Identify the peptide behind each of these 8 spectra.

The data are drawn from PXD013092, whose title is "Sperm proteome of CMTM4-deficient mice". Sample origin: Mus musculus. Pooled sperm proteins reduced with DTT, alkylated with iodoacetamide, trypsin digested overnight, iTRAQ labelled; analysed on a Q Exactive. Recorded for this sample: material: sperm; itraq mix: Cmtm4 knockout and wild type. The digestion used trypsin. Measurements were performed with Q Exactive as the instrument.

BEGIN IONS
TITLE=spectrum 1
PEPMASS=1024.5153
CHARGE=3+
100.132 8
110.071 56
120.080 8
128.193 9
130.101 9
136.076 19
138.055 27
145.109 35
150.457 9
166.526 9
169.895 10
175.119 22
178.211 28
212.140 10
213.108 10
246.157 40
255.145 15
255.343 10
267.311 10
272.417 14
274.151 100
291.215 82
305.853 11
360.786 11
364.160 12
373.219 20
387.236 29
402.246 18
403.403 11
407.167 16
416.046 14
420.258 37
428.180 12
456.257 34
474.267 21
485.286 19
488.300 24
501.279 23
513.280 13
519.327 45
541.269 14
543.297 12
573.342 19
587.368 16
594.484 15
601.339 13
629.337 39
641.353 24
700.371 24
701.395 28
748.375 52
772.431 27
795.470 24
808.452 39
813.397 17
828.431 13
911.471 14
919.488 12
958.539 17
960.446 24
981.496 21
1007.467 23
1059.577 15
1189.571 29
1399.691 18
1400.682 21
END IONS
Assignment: [iTRAQ4plex]-EVTVQAPEHHEGTIPIPTQDQANYPR
Probability correct: 0.90
Mods: an iTRAQ 4-plex tag on the N-terminus
Formula: C131[13C]3H207N38[15N]O44
Calculated mass: 3070.5230 Da
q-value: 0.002
Protein: Leucine rich repeat containing 37 (Lrrc37, A2A9H6)
Protein positions: 808-833
Protein's organism: Mus musculus
Observed mass: 3070.524 Da
Order not shown by the fragments: P7-I14, P15-I16, P17-D20, Q21-Y24
Fragment assignments: 110.071 immonium H, 136.076 immonium Y, 145.109 tag ion, 175.119 y1, 246.157 a1, 255.145 y2-NH3, 274.151 b1, 364.160 int PEH, 373.219 b2, 456.257 b3-H2O, 474.267 b3, 573.342 b4, 701.395 b5, 748.375 y6, 772.431 b6, 981.496 b8-NH3, 1189.571 y10, 1399.691 y12, 1400.682 b24(2+)

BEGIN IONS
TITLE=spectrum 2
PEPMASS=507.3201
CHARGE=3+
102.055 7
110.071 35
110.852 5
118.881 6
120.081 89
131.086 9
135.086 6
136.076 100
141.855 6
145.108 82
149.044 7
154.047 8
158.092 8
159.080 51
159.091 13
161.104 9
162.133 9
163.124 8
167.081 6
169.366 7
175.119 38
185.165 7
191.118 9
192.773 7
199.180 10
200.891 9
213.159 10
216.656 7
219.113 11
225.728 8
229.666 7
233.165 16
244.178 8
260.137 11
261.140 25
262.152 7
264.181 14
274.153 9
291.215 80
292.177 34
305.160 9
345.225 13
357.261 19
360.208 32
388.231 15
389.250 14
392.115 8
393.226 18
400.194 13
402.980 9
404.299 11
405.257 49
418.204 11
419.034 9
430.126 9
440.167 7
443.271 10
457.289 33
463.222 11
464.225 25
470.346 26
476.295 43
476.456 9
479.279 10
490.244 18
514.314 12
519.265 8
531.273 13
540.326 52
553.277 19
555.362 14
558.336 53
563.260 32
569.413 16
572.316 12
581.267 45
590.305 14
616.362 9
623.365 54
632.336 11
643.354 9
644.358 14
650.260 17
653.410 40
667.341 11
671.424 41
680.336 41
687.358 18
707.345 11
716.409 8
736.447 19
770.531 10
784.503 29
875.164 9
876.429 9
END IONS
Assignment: [iTRAQ4plex]-LAGATLLIFANK[iTRAQ4plex]
Probability correct: 0.99
Mods: an iTRAQ 4-plex tag on the N-terminus and an iTRAQ 4-plex tag on K12
Formula: C66[13C]6H122N16[15N]2O17
Calculated mass: 1518.9377 Da
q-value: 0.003
Protein: ADP-ribosylation factor-like protein 2 (Arl2, Q9D0J4)
Protein positions: 115-126
Protein's organism: Mus musculus
Observed mass: 1518.938 Da
Order not shown by the fragments: L1-A4
Fragment assignments: 120.081 immonium F, 145.108 tag ion, 291.215 y1, 388.231 y2-NH3, 405.257 y2, 457.289 b4, 476.295 y3, 540.326 b5-H2O, 558.336 b5, 623.365 y4, 653.410 b6-H2O, 671.424 b6, 736.447 y5, 784.503 b7

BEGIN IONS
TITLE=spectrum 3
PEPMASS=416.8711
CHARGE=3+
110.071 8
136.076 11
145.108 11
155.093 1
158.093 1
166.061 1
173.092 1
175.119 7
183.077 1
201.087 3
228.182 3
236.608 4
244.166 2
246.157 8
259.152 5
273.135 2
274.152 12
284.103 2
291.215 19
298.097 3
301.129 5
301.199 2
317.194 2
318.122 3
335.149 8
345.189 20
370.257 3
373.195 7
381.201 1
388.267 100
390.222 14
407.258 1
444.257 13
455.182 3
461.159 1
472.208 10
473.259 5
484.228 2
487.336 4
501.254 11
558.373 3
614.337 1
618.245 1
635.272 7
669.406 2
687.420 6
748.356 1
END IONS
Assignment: [iTRAQ4plex]-NNQLYHC[Carbamidomethyl]R
Probability correct: 0.99
Mods: an iTRAQ 4-plex tag on the N-terminus and carbamidomethylation on C7
Formula: C49[13C]3H81N18[15N]O15S
Calculated mass: 1247.5951 Da
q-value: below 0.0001
Protein: Ciliary microtubule inner protein 2A (Cimip2a, Q9D4K5)
Protein positions: 175-182
Protein's organism: Mus musculus
Observed mass: 1247.591 Da
Order not shown by the fragments: none
Fragment assignments: 110.071 immonium H, 136.076 immonium Y, 145.108 tag ion, 158.093 y1-NH3, 175.119 y1, 236.608 y3(2+), 259.152 b1, 318.122 y2-NH3, 335.149 y2, 373.195 b2, 455.182 y3-NH3, 461.159 int YHC[Carbamidomethyl], 472.208 y3, 473.259 a3, 484.228 b3-NH3, 501.254 b3, 614.337 b4, 618.245 y4-NH3, 635.272 y4, 748.356 y5

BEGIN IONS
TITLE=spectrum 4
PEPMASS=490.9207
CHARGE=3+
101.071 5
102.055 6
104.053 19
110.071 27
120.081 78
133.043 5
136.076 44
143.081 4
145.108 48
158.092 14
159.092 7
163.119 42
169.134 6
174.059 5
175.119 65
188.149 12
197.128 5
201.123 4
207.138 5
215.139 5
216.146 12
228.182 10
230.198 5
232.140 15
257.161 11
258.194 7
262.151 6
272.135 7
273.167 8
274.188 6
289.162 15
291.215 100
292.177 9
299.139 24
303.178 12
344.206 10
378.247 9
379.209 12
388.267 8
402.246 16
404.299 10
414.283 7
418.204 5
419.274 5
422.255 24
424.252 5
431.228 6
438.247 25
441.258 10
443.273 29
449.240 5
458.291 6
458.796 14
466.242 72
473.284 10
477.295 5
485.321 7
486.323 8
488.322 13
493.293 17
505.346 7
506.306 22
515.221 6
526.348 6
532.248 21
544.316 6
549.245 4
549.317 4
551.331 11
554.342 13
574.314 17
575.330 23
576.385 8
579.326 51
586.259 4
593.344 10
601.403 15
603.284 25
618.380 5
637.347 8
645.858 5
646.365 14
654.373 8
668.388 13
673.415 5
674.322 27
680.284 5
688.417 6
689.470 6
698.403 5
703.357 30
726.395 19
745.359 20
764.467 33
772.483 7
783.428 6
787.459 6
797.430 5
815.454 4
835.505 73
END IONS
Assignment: [iTRAQ4plex]-SAYIFAAANENR
Probability correct: 0.99
Mods: an iTRAQ 4-plex tag on the N-terminus
Formula: C62[13C]3H99N18[15N]O20
Calculated mass: 1469.7385 Da
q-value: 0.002
Protein: Dynein axonemal intermediate chain 4 (Dnai4, E9PYY5)
Protein positions: 718-729
Protein's organism: Mus musculus
Observed mass: 1469.740 Da
Order not shown by the fragments: none
Fragment assignments: 102.055 immonium E, 120.081 immonium F, 136.076 immonium Y, 145.108 tag ion, 158.092 y1-NH3, 175.119 y1, 232.140 b1, 272.135 y2-NH3, 289.162 y2, 303.178 b2, 418.204 y3, 438.247 a3, 466.242 b3, 515.221 y4-NH3, 532.248 y4, 551.331 a4, 579.326 b4, 586.259 y5-NH3, 603.284 y5, 674.322 y6, 698.403 a5, 726.395 b5, 745.359 y7, 797.430 b6

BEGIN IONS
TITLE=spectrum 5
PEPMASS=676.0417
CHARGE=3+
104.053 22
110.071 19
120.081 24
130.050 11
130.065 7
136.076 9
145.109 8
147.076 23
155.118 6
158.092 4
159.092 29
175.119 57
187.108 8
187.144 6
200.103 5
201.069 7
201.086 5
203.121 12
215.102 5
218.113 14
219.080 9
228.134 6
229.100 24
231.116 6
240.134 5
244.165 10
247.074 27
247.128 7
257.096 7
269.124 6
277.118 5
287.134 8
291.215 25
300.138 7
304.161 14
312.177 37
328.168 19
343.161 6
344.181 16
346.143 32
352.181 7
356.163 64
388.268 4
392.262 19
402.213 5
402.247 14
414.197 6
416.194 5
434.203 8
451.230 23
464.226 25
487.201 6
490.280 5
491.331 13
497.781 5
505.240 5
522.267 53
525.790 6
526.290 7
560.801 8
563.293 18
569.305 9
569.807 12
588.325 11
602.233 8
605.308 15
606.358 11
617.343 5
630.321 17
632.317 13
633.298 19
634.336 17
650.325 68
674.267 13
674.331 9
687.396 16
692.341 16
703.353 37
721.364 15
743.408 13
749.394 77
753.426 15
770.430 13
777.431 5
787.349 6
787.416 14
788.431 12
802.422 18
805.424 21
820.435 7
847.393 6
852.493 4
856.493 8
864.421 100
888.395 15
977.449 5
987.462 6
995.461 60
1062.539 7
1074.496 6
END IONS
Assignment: [iTRAQ4plex]-TGVWVTLGSEVFDVTK[iTRAQ4plex]
Probability correct: 0.90
Mods: an iTRAQ 4-plex tag on the N-terminus and an iTRAQ 4-plex tag on K16
Formula: C88[13C]6H148N20[15N]2O27
Calculated mass: 2025.1026 Da
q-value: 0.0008
Protein: Sulfite oxidase, mitochondrial (Suox, Q8R086)
Protein positions: 99-114
Protein's organism: Mus musculus
Observed mass: 2025.103 Da
Order not shown by the fragments: T1-V3, T6-L7, G8-E10
Fragment assignments: 120.081 immonium F, 145.109 tag ion, 159.092 immonium W, 291.215 y1, 392.262 y2, 402.247 b3, 491.331 y3, 563.293 y9(2+), 588.325 b4, 606.358 y4, 687.396 b5, 753.426 y5, 770.430 b6-H2O, 852.493 y6

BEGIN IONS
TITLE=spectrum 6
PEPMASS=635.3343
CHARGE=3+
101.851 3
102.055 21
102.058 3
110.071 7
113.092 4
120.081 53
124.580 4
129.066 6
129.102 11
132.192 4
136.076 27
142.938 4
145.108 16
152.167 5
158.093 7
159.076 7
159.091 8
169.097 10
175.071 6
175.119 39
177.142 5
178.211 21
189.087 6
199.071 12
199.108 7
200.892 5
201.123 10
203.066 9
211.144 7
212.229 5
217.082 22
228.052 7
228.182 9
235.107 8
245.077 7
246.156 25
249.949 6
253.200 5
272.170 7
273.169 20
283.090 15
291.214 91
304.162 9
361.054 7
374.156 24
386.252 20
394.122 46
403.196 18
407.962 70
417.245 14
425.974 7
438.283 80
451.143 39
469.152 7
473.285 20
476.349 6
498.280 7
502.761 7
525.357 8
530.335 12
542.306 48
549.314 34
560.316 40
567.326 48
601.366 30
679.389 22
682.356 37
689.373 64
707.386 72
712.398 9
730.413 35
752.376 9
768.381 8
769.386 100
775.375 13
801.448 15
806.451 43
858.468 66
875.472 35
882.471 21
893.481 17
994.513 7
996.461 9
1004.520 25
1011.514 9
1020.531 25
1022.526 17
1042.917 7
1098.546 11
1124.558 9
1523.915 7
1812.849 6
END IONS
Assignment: [iTRAQ4plex]-QISSFVSEISDEFK[iTRAQ4plex]
Probability correct: 0.99
Mods: an iTRAQ 4-plex tag on the N-terminus and an iTRAQ 4-plex tag on K14
Formula: C80[13C]6H134N18[15N]2O28
Calculated mass: 1902.9818 Da
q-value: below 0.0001
Protein: Coatomer subunit gamma-2 (Copg2, Q9QXK3)
Protein positions: 363-376
Protein's organism: Mus musculus
Observed mass: 1902.981 Da
Order not shown by the fragments: none
Fragment assignments: 102.055 immonium E, 120.081 immonium F, 145.108 tag ion, 175.071 int SS, 189.087 int SE-CO, 199.071 int SE-H2O, 201.123 int IS, 203.066 int SD, 217.082 int SE, 235.107 int SF, 245.077 int DE, 273.169 b1, 291.214 y1, 386.252 b2, 438.283 y2, 473.285 b3, 542.306 b4-H2O, 549.314 y3-H2O, 560.316 b4, 567.326 y3, 679.389 a5, 682.356 y4, 689.373 b5-H2O, 707.386 b5, 769.386 y5, 806.451 b6, 875.472 b7-H2O, 882.471 y6, 893.481 b7, 1004.520 b8-H2O, 1011.514 y7, 1022.526 b8, 1098.546 y8

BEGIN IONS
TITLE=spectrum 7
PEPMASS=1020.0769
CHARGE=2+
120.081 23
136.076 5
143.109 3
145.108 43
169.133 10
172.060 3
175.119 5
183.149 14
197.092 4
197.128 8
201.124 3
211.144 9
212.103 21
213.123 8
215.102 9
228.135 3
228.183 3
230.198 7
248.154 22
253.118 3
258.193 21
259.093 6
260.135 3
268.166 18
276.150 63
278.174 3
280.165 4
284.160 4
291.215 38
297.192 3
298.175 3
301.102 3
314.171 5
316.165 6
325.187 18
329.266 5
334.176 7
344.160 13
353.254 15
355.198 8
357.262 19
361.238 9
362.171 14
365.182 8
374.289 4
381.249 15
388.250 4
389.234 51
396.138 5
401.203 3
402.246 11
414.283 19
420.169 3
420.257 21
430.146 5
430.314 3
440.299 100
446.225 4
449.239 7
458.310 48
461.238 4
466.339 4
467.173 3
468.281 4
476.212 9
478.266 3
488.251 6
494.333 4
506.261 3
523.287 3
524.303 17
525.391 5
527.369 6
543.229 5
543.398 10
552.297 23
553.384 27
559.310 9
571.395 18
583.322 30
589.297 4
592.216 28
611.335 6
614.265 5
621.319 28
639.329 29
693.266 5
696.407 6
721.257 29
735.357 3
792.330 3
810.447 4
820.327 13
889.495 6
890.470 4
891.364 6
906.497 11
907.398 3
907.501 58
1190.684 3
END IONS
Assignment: [iTRAQ4plex]-MIYSPIGLIPNIYEK[iTRAQ4plex]
Probability correct: 0.99
Mods: an iTRAQ 4-plex tag on the N-terminus and an iTRAQ 4-plex tag on K15
Formula: C91[13C]6H155N19[15N]2O24S
Calculated mass: 2038.1417 Da
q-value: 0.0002
Protein: Dual specificity phosphatase 21 (Dusp21, Q9D9D8)
Protein positions: 167-181
Protein's organism: Mus musculus
Observed mass: 2038.139 Da
Order not shown by the fragments: P5-I6, G7-I9
Fragment assignments: 136.076 immonium Y, 145.108 tag ion, 248.154 a1, 268.166 int PIG, 276.150 b1, 280.165 int SPI-H2O, 291.215 y1, 298.175 int SPI, 325.187 int IPN, 355.198 int SPIG, 361.238 a2, 381.249 int PIGL, 389.234 b2, 402.246 y2-H2O, 420.257 y2, 461.238 int IYSP, 488.251 int PNIY, 494.333 int PIGLI, 524.303 a3, 552.297 b3, 583.322 y3, 611.335 a4, 621.319 b4-H2O, 639.329 b4, 696.407 y4, 810.447 y5, 889.495 y6-H2O, 890.470 y6-NH3, 907.501 y6, 1190.684 y9

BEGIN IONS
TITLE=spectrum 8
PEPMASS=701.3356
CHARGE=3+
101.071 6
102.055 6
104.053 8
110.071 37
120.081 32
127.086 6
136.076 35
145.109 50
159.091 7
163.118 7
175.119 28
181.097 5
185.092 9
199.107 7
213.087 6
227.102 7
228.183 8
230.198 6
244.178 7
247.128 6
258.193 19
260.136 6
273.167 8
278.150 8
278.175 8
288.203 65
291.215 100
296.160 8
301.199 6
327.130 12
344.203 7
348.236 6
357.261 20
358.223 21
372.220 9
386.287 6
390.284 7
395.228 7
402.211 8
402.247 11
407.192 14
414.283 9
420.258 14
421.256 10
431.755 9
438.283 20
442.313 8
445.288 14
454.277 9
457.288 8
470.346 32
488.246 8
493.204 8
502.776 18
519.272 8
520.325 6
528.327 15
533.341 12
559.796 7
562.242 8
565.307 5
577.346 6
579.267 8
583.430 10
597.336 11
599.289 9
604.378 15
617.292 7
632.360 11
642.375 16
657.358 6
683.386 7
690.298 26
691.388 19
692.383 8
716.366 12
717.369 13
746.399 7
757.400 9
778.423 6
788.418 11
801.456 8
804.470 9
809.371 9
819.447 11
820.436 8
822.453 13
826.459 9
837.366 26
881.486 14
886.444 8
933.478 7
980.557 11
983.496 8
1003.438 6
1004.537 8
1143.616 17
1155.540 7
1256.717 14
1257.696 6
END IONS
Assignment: [iTRAQ4plex]-QEC[Carbamidomethyl]QFPSMQSMALEK[iTRAQ4plex]
Probability correct: 0.99
Mods: an iTRAQ 4-plex tag on the N-terminus, carbamidomethylation on C3 and an iTRAQ 4-plex tag on K15
Formula: C83[13C]6H144N22[15N]2O28S3
Calculated mass: 2100.9886 Da
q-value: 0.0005
Protein: Uncharacterized protein C4orf36 homolog (Q9DAA3)
Protein positions: 65-79
Protein's organism: Mus musculus
Observed mass: 2100.985 Da
Order not shown by the fragments: P6-Q9, S10-M11
Fragment assignments: 101.071 immonium Q, 102.055 immonium E, 104.053 immonium M, 120.081 immonium F, 145.109 tag ion, 273.167 b1, 291.215 y1, 402.211 b2, 402.247 y2-H2O, 420.258 y2, 533.341 y3, 562.242 b3, 604.378 y4, 690.298 b4, 809.371 a5, 822.453 y6, 837.366 b5, 933.478 y7-NH3, 1003.438 b7-H2O